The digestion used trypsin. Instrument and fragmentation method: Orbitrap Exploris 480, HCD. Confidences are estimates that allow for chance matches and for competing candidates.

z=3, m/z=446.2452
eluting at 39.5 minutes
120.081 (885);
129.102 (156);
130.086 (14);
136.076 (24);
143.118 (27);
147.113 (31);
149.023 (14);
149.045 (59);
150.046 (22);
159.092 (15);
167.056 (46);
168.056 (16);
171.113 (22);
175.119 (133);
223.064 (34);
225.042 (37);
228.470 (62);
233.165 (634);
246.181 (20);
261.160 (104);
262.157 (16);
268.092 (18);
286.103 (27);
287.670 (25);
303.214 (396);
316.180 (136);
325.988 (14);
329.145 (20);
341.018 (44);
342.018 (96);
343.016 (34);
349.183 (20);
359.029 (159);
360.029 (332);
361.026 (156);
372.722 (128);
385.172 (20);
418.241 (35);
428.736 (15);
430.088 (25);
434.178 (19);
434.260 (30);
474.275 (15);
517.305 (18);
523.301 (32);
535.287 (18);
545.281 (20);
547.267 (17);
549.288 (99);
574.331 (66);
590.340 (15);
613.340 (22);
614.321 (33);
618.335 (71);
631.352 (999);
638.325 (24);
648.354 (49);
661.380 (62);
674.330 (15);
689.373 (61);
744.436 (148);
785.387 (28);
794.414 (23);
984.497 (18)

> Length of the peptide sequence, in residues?
13 residues.

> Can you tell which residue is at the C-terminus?
That is lysine (K).

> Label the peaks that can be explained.
ion	m/z
y1 +K	147.113
y2 +V	246.181
y4 +ST	434.260
y5 +D	549.288
y6 +V	648.354
b6	618.335
b7 +A	689.373
y1-H2O	129.102
y1-NH3	130.086
y12-H2O²⁺	631.352
a6	590.340
a7	661.380
F immonium	120.081

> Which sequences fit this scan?
GRLFSGAVDSTVK
Certainty: high, 99%
Next best: none

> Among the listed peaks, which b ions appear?
b6 and b7.

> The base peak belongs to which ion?
The peak at m/z 631.352 is the ion y12-H2O²⁺, which here means the last 12 residues (RLFSGAVDSTVK), charge 2+ after loss of water.

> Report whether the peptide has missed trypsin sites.
1, C-terminal to R2.

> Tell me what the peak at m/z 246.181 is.
At m/z 246.181 the ion is y2, which denotes the last 2 residues (VK), charge 1+.